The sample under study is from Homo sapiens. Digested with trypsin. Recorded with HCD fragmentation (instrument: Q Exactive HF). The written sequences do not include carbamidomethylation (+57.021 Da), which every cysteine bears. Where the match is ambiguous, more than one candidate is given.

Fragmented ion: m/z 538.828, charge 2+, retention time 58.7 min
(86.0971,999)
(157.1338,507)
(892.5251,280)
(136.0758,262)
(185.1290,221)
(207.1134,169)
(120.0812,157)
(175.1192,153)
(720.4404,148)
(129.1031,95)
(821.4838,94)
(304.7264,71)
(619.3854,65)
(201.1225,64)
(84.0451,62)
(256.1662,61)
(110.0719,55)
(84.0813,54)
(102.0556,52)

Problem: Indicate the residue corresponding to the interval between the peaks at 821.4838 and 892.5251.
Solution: Peak-to-peak difference 71.0413; matches alanine (A), residue mass 71.0371.

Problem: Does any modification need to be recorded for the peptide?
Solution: No, there is none to report.

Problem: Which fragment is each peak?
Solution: {"y1": 175.1192, "y5": 619.3854, "y6": 720.4404, "y7": 821.4838, "y8": 892.5251, "b2": 185.1290, "b3": 256.1662, "a2": 157.1338, "immonium L/I": 86.0971, "immonium F": 120.0812}

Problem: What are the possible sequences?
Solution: {"AIATTALIFR": "near certain"}

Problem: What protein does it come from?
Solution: Sentan (SNTN, A6NMZ2), residues 59 to 68.

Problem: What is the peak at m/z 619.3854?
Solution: The peak at m/z 619.3854 is the ion y5, which here means the last 5 residues (ALIFR), charge 1+.